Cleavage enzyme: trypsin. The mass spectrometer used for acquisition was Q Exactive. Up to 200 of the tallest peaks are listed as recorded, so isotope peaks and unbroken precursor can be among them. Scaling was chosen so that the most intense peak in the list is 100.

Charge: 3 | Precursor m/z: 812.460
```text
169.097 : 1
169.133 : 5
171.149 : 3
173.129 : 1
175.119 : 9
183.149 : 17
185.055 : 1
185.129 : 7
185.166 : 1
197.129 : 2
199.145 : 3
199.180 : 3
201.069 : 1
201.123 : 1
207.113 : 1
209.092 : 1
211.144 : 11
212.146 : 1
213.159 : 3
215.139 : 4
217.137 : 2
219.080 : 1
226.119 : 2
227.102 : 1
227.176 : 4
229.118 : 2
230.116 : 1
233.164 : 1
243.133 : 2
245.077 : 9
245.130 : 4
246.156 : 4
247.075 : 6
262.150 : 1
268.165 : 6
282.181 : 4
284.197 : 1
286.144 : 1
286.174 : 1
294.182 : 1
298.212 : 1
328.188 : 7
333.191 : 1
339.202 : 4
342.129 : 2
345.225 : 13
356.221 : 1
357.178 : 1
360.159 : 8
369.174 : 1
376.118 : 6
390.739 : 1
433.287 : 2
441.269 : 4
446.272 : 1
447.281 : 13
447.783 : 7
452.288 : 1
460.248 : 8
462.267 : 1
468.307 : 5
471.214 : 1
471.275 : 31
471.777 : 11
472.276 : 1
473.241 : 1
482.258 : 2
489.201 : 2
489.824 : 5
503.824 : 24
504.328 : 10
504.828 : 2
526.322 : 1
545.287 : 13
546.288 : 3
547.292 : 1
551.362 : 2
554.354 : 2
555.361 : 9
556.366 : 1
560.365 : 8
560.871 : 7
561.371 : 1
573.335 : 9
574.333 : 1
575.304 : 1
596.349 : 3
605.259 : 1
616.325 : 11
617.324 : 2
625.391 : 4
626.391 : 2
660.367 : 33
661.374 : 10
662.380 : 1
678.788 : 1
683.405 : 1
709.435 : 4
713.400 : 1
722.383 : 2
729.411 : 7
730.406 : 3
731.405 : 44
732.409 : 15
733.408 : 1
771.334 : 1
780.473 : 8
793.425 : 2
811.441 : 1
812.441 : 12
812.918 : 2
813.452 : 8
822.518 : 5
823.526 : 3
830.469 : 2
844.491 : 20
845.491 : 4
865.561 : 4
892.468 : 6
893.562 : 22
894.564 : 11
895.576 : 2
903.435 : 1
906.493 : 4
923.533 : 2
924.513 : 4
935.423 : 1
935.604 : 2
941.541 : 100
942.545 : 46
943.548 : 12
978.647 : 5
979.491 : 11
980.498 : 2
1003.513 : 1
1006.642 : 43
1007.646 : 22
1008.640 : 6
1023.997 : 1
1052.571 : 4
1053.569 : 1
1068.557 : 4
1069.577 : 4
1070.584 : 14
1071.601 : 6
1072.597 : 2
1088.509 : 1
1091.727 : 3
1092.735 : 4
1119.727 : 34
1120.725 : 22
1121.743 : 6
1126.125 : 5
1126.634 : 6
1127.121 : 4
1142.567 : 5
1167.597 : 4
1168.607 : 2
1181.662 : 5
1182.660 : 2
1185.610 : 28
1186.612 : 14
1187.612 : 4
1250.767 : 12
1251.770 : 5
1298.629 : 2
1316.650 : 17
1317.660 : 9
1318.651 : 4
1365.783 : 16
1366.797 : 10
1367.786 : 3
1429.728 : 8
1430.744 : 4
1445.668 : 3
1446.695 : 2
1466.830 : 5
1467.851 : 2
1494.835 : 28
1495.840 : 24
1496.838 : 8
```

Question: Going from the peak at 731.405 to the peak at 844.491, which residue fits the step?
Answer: Measured gap 113.086 versus residue mass 113.084: a match to leucine or isoleucine (L/I).

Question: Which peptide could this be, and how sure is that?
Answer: ALLTRPQLLLMDEPLASLDVAR (confidence 99%)

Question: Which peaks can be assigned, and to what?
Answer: 175.119 y1+, 246.156 y2+, 345.225 y3+, 460.248 y4+, 573.335 y5+, 660.367 y6+, 731.405 y7+, 844.491 y8+, 941.541 y9+, 471.275 y9++, 1070.584 y10+, 1185.610 y11+, 1316.650 y12+, 1429.728 y13+, 1069.577 y19++, 1126.125 y20++, 185.129 b2+, 298.212 b3+, 555.361 b5+, 780.473 b7+, 390.739 b7++, 893.562 b8+, 447.281 b8++, 1006.642 b9+, 503.824 b9++, 1119.727 b10+, 560.365 b10++, 1250.767 b11+, 1365.783 b12+, 683.405 b12++, 1494.835 b13+, 713.400 y7-H2O+, 923.533 y9-H2O+, 924.513 y9-NH3+, 462.267 y9-H2O++, 1052.571 y10-H2O+, 1167.597 y11-H2O+, 1298.629 y12-H2O+, 551.362 b10-H2O++, 865.561 a8+, 978.647 a9+, 1091.727 a10+, 173.129 int SL-CO, 183.149 int PL-CO, 197.129 int LT-H2O, 199.180 int LL-CO, 201.123 int SL, 209.092 int EP-H2O, 211.144 int PL, 215.139 int LT, 217.137 int LM-CO, 219.080 int MD-CO, 226.119 int PQ, 227.102 int EP, 227.176 int LL, 229.118 int LD, 245.077 int DE, 245.130 int LM, 247.075 int MD, 282.181 int PLA, 328.188 int LDV, 339.202 int PQL, 342.129 int DEP, 360.159 int LMD, 376.118 int MDE, 452.288 int PQLL, 473.241 int LLMD, 489.201 int LMDE, 212.146 int PL isotope, 447.783 b8++ isotope, 471.777 y9++ isotope, 472.276 y9++ 2nd isotope, 504.328 b9++ isotope, 504.828 b9++ 2nd isotope, 556.366 b5+ isotope, 560.871 b10++ isotope, 561.371 b10++ 2nd isotope, 574.333 y5+ isotope, 661.374 y6+ isotope, 662.380 y6+ 2nd isotope, 732.409 y7+ isotope, 733.408 y7+ 2nd isotope, 845.491 y8+ isotope, 894.564 b8+ isotope, 942.545 y9+ isotope, 943.548 y9+ 2nd isotope, 1007.646 b9+ isotope, 1008.640 b9+ 2nd isotope, 1053.569 y10-H2O+ isotope, 1092.735 a10+ isotope, 1120.725 b10+ isotope, 1126.634 y20++ isotope, 1168.607 y11-H2O+ isotope, 1186.612 y11+ isotope, 1187.612 y11+ 2nd isotope, 1251.770 b11+ isotope, 1317.660 y12+ isotope, 1366.797 b12+ isotope, 1430.744 y13+ isotope, 1495.840 b13+ isotope, 1496.838 b13+ 2nd isotope

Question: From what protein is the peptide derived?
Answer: Molybdenum ABC transporter ATP-binding protein (modC, A0ABX6EJU6, Methylocystis rosea), residues 158 to 179.

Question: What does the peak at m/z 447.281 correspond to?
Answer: That peak, m/z 447.281, is b8++: the first 8 residues (ALLTRPQL), charge 2+.

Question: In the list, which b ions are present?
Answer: b2, b3, b5, b7, b8, b9, b10, b11, b12 and b13.

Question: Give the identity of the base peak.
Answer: What appears at m/z 941.541 is y9+, namely the last 9 residues (PLASLDVAR), charge 1+.